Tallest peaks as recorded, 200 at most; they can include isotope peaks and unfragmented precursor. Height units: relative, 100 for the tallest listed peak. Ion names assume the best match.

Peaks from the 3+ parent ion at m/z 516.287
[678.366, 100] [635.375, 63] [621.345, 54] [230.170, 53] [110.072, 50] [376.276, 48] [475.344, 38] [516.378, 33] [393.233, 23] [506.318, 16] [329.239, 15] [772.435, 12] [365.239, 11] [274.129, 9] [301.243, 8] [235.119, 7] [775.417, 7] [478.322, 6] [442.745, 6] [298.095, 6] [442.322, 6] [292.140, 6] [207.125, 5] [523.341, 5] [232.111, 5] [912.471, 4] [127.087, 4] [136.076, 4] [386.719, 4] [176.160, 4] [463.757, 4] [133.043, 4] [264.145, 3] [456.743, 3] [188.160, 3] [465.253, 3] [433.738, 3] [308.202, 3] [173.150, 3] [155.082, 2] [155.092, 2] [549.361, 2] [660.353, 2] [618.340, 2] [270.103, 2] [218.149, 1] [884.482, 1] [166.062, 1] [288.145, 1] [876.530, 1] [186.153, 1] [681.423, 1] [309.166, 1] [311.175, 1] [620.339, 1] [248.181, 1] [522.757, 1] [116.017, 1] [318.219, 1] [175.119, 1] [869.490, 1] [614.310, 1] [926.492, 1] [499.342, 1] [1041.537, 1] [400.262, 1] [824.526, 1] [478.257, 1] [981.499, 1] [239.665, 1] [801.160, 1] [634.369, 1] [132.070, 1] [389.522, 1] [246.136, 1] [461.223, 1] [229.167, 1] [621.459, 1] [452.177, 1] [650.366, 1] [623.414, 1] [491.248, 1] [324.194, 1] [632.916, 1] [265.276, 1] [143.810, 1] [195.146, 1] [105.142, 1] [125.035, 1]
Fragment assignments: 376.276 -> y1 +K(tmt), 475.344 -> y2 +V, 635.375 -> y3 +C(cam), 772.435 -> y4 +H, 386.719 -> y4++, 869.490 -> y5 +P, 463.757 -> y6++ +G, 1041.537 -> y7 +D, 393.233 -> b1 +(tmt)-Y, 506.318 -> b2 +I, 621.345 -> b3 +D, 678.366 -> b4 +G, 775.417 -> b5 +P, 912.471 -> b6 +H, 456.743 -> b6++, 660.353 -> b4-H2O, 365.239 -> a1, 478.322 -> a2, 884.482 -> a6, 127.087 -> internal GP-CO, 155.082 -> internal GP, 207.125 -> internal PH-CO, 235.119 -> internal PH, 270.103 -> internal HC(cam)-CO, 292.140 -> internal GPH, 298.095 -> internal HC(cam), 110.072 -> H immonium, 133.043 -> C(cam) immonium, 136.076 -> Y immonium, 230.170 -> intact tag
Peptide call: (tmt)-YIDGPHC(cam)VK(tmt)
Posterior probability: 99%
Molecular formula: C64[13C]8H113N15[15N]2O18S | Share of listed intensity explained: 78% | Protein match: Epidermal growth factor receptor (EGFR, P00533) | Residues: 585-593 | Species: Homo sapiens | Observed mass: 1545.839 Da | Specificity: one end was not made by the enzyme | Order not fixed by the main ion series: none

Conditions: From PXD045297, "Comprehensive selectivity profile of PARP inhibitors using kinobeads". Organism(s): Homo sapiens. Conditions of this sample: material: lysate mix of HEK293, K-562, HepG2 cells and placenta; method: kinobeads pull-down, TMT labelled. The peptides result from digestion with trypsin.